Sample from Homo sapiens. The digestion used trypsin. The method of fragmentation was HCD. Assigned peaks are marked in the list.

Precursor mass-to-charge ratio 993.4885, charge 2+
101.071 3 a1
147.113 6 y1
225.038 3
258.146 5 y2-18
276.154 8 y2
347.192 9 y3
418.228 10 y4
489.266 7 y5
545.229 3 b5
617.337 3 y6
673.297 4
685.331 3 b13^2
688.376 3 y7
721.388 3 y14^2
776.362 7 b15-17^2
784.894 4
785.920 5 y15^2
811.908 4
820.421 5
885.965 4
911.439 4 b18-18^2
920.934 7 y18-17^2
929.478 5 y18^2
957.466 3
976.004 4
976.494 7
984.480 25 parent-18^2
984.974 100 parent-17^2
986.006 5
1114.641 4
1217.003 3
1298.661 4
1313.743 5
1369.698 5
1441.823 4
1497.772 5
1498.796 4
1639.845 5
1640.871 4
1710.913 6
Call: QSAEEQAQARAQAQAAAEK - 0.90
Modified residues: none | Chemical formula: C79H132N28O32 | Calculated mass: 1984.9562 Da | Share of listed intensity explained: 70% | Bonds covered: 10 of 18 | Protein: Plectin (PLEC, Q15149) | Protein's organism: Homo sapiens